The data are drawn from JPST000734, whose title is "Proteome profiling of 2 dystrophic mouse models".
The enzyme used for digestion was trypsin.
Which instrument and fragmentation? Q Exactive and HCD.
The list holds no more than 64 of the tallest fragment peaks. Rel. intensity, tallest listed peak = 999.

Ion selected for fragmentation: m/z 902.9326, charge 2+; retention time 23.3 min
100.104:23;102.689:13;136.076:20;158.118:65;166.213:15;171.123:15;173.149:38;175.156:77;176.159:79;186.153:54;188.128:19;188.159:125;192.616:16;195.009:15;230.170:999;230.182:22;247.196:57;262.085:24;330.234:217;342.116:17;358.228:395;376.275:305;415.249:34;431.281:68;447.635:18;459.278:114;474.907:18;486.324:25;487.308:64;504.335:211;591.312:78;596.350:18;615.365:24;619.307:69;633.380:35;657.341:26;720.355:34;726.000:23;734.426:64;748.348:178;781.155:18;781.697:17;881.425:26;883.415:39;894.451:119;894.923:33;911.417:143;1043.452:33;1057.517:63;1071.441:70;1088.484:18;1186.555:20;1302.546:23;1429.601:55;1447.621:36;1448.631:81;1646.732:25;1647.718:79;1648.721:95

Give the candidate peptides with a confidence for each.
[+229.1629]-QTC[+57.0215]EYC[+57.0215]TEQK[+229.1629]
Probability correct: 99%

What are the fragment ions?
y1 (376.275) | y2 (504.335) | y3 (633.380) | y4 (734.426) | y5 (894.451) | y6 (1057.517) | y7 (1186.555) | y9 (1447.621) | b1 (358.228) | b2 (459.278) | b3 (619.307) | b4 (748.348) | b5 (911.417) | b6 (1071.441) | b9 (1429.601) | y2-H2O (486.324) | y2-NH3 (487.308) | y3-H2O (615.365) | a1 (330.234) | a2 (431.281) | a3 (591.312) | a4 (720.355) | a5 (883.415) | a6 (1043.452) | int TC[+57.0215] (262.085) | imm. Y (136.076) | cleaved tag (230.170)

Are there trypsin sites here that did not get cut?
Count: 0.

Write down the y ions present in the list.
y1, y2, y3, y4, y5, y6, y7 and y9.

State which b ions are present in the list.
b1, b2, b3, b4, b5, b6 and b9.

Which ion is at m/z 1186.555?
Peak at m/z 1186.555, assigned y7: the last 7 residues (EYCTEQK), charge 1+.